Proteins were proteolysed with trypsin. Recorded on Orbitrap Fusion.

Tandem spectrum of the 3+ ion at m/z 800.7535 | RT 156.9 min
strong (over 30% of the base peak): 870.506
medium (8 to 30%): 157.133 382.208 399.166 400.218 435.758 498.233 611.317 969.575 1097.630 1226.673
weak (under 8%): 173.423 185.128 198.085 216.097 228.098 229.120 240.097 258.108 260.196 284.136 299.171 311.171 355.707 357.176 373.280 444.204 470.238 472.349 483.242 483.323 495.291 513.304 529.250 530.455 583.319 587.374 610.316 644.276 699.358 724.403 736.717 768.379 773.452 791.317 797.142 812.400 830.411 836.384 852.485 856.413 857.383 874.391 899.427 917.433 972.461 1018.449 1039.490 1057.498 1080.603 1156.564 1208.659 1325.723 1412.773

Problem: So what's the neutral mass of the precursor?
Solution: 2399.239 Da, where the mass equals 3 times (m/z − 1.00728).

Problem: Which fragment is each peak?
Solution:
ion	m/z
y2	260.196
y3	373.280
y4	472.349
y5	587.374
y6	773.452
y7	870.506
y7²⁺	435.758
y8	969.575
y9	1097.630
y10	1226.673
y12	1412.773
b2	185.128
b3	299.171
b4	400.218
b5	513.304
b7	699.358
b8	830.411
b9	917.433
y9-NH3	1080.603
y10-H2O	1208.659
b4-H2O	382.208
b5-H2O	495.291
b6-H2O	610.316
b8-H2O	812.400
b9-H2O	899.427
b11-H2O	1057.498
b12-H2O	1156.564
a2	157.133
internal NT-H2O	198.085
internal NT	216.097
internal ID	229.120
internal EQ-H2O	240.097
internal EQ	258.108
internal PW	284.136
internal VEQ	357.176
internal PWD	399.166
internal VPWD	498.233
internal PWDVL	611.317
internal PWDVLL	724.403

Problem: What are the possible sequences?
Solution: AINTIDAMSASVEQVPWDVLLK, 99%

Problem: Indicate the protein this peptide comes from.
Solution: GMP synthase (glutamine-hydrolyzing) (guaA, C0D658, [Clostridium] asparagiforme), residues 386 to 407.

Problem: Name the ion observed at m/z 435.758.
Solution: The ion observed at m/z 435.758 is y7²⁺. It represents the last 7 residues (PWDVLLK), charge 2+.

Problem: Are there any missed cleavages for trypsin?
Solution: No missed sites.

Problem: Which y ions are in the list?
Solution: y2, y3, y4, y5, y6, y7, y8, y9, y10 and y12.